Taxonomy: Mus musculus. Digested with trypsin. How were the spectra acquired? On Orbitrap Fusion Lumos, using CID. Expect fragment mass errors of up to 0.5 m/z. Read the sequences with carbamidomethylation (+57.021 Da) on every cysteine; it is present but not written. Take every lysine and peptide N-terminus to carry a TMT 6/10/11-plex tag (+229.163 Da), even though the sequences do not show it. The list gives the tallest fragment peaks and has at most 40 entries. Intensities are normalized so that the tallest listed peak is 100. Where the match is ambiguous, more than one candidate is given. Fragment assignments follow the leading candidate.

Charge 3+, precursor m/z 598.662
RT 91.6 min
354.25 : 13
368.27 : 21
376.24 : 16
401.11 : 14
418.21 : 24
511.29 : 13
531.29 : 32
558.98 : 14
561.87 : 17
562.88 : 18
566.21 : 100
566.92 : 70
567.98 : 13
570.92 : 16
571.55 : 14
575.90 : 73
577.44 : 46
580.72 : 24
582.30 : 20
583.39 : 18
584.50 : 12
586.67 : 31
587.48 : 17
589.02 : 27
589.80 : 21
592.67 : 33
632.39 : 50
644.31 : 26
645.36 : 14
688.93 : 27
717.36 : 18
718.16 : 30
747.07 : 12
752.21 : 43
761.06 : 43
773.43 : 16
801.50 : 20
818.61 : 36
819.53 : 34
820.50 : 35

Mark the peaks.
418.21 is y4; 531.29 is y5; 644.31 is y6; 773.43 is y7; 368.27 is b4++; 511.29 is b7++; 575.90 is b8++; 632.39 is b9++; 688.93 is b10++; 761.06 is b12++; 717.36 is b11++ or b4-H2O; 592.67 is precursor-H2O+++; 645.36 is y6 13C

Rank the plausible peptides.
GRYEASQELLGSVR
Confidence: 0.99